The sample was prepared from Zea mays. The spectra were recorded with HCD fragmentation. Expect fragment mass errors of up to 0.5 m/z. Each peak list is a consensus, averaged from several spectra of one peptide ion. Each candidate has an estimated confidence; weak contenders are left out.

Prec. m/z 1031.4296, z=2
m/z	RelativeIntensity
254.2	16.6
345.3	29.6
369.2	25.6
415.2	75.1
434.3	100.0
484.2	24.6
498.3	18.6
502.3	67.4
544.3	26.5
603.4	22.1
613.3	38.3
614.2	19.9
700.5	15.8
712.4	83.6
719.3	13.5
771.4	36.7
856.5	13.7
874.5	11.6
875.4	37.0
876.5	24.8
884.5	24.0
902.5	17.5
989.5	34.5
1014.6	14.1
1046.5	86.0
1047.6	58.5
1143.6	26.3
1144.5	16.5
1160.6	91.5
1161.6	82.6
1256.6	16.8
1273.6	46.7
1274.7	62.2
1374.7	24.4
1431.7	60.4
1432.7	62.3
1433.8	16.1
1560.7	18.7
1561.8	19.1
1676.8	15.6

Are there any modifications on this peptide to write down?
No, nothing to report.

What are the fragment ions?
y4 = 434.3, y6 = 712.4, y7 = 875.4, y8 = 989.5, y9 = 1046.5, y10 = 1160.6, y11 = 1273.6, y12 = 1374.7, y13 = 1431.7, y14 = 1560.7, b5 = 502.3, b9 = 902.5, y3-H2O = 345.3, y10-NH3 = 1143.6, y11-NH3 = 1256.6, b3-H2O = 254.2, b4-H2O = 369.2, b5-H2O = 484.2, b6-H2O = 613.3, b8-H2O = 771.4, b9-H2O = 884.5, a6 = 603.4, a9 = 874.5, b6-H2O M+1 = 614.2, y7 M+1 = 876.5, y9 M+1 = 1047.6, y10-NH3 M+1 = 1144.5, y10 M+1 = 1161.6, y13 M+1 = 1432.7, y14 M+1 = 1561.8

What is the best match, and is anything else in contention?
  SPSDDEGTLNGNYYDAESK	high

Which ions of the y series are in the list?
y4, y6, y7, y8, y9, y10, y11, y12, y13 and y14.

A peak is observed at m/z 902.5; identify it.
The annotation at m/z 902.5 is b9, which stands for the first 9 residues (SPSDDEGTL), charge 1+.

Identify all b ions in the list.
b5 and b9.